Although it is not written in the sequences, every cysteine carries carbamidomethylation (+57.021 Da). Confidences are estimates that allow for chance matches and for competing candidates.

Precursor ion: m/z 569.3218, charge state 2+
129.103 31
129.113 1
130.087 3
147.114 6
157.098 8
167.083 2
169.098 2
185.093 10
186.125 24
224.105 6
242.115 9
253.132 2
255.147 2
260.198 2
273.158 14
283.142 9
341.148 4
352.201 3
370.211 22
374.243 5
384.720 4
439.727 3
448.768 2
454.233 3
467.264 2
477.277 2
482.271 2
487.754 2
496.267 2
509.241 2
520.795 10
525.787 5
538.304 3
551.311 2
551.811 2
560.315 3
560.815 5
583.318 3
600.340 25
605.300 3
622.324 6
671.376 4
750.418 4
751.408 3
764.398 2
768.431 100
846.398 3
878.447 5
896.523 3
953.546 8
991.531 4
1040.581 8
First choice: PSGKPAPENLK
P(correct): 99%
Modified residues: none
Calculated mass: 1136.6190 Da
Explained intensity: 92%
Protein match: Protein phosphatase Slingshot homolog 1 (SSH1, Q8WYL5)
Taxon: Homo sapiens
Precursor neutral mass: 1136.629 Da
Residues whose order the peaks leave open: P7-E8
What each peak is: 147.11 -> y(1), 260.20 -> y(2), 374.24 -> y(3), 600.34 -> y(5), 671.38 -> y(6), 768.43 -> y(7), 384.72 -> y(7)++, 896.52 -> y(8), 448.77 -> y(8)++, 953.55 -> y(9), 477.28 -> y(9)++, 1040.58 -> y(10), 520.80 -> y(10)++, 185.09 -> b(2), 242.12 -> b(3), 370.21 -> b(4), 467.26 -> b(5), 538.30 -> b(6), 764.40 -> b(8), 878.45 -> b(9), 439.73 -> b(9)++, 991.53 -> b(10), 496.27 -> b(10)++, 129.10 -> y(1)-H2O, 130.09 -> y(1)-NH3, 583.32 -> y(5)-NH3, 750.42 -> y(7)-H2O, 751.41 -> y(7)-NH3, 167.08 -> b(2)-H2O, 224.11 -> b(3)-H2O, 352.20 -> b(4)-H2O, 487.75 -> b(10)-NH3++, 157.10 -> a(2), 560.32 -> p-H2O++, 169.10 -> internal PA, 186.13 -> internal GK, 255.15 -> internal SGK-H2O, 273.16 -> internal SGK, 341.15 -> internal PEN, 454.23 -> internal PENL, 509.24 -> internal PAPEN, 622.32 -> internal PAPENL

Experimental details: The sample was obtained from Homo sapiens. Proteolysis was carried out with trypsin. Fragmentation by HCD.